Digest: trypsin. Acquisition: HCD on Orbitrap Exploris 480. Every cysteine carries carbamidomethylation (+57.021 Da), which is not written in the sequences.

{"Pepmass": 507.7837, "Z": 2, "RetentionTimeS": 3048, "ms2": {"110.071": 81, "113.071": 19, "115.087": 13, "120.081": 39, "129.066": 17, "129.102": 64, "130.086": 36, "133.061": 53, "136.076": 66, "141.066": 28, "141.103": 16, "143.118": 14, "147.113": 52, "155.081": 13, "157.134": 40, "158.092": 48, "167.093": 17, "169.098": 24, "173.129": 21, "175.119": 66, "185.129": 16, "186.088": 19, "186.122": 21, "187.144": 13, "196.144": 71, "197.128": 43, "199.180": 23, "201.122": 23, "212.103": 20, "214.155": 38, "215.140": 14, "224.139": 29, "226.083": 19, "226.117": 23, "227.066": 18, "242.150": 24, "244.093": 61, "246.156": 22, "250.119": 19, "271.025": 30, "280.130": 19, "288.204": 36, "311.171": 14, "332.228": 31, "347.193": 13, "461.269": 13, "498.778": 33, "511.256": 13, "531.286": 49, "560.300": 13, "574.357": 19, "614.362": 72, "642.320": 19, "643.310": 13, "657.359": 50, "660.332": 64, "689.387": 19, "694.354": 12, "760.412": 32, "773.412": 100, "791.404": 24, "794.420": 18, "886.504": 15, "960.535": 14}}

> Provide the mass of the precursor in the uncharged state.
1013.553 Da = 2 × (m/z − 1.00728).

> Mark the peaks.
175.119 y1 +R, 288.204 y2 +L, 531.286 y4 +NE, 660.332 y5 +E, 773.412 y6 +L, 886.504 y7 +L, 242.150 b2 +QL, 158.092 y1-NH3, 642.320 y5-H2O, 643.310 y5-NH3, 224.139 b2-H2O, 214.155 a2, 498.778 precursor-H2O++

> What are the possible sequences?
QLLENELR
Match confidence: very strong